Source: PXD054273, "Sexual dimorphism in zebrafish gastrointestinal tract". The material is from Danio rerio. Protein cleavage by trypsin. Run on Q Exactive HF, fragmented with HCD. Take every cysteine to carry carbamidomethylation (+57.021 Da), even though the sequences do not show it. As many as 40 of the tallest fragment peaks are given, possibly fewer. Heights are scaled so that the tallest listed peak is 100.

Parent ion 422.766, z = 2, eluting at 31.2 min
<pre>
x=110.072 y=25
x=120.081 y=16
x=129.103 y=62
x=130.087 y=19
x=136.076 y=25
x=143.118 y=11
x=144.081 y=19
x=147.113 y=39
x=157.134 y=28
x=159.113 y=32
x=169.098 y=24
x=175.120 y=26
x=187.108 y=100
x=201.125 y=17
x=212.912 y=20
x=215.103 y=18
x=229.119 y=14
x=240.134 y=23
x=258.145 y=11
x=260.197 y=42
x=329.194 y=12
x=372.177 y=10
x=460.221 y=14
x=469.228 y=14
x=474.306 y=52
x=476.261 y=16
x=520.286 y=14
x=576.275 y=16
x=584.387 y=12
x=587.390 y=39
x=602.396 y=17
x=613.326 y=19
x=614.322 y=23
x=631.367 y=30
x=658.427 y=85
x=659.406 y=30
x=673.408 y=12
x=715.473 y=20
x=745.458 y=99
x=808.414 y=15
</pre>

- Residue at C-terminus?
  That is arginine (R).

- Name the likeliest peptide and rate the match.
  VSALSVIR
Chance of being right: 95%

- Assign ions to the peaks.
  - y1, 175.120
- y4, 474.306
- y5, 587.390
- y6, 658.427
- y7, 745.458
- b2, 187.108
- b3, 258.145
- b2-H2O, 169.098
- b3-H2O, 240.134
- a2, 159.113
- internal LS, 201.125

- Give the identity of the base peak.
  The peak at m/z 187.108 is assigned to b2, which represents the first 2 residues (VS), charge 1+.

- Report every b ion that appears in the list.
  b2 and b3.

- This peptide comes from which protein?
  Calcium-binding mitochondrial carrier protein Aralar1 (slc25a12, Q6PFM3), residues 468 to 475; it is shared, with other genes numbering 1.

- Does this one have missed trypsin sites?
  None were missed.